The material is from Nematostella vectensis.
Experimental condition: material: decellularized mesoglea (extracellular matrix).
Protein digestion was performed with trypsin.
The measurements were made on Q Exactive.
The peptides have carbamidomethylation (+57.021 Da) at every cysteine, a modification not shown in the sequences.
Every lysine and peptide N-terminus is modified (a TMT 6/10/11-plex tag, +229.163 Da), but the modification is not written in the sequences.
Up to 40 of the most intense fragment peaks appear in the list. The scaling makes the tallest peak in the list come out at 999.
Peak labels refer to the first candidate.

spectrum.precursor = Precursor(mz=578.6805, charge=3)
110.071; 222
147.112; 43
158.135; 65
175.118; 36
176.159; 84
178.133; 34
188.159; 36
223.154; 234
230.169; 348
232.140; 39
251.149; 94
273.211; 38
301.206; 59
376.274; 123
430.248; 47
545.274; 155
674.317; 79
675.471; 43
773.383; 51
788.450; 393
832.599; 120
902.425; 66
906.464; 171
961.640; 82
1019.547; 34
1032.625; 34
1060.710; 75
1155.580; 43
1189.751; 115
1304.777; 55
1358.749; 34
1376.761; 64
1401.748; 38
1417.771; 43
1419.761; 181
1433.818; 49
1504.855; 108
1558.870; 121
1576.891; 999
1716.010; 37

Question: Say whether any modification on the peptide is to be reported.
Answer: No, none.

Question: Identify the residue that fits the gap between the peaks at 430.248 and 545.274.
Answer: The gap equals 115.026 and corresponds to aspartate (D), which has a residue mass of 115.027.

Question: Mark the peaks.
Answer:
376.274	y1 +K
832.599	y3 +VK
961.640	y4 +E
1060.710	y5 +V
1189.751	y6 +E
1304.777	y7 +D
1433.818	y8 +E
301.206	b1 +A
430.248	b2 +E
545.274	b3 +D
674.317	b4 +E
773.383	b5 +V
902.425	b6 +E
1358.749	b8 +VK
273.211	a1
230.169	tag ion

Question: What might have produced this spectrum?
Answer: AEDEVEVKK
Chance of being right: 99%

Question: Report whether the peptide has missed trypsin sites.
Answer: Missed cleavage count: 1; located after K8.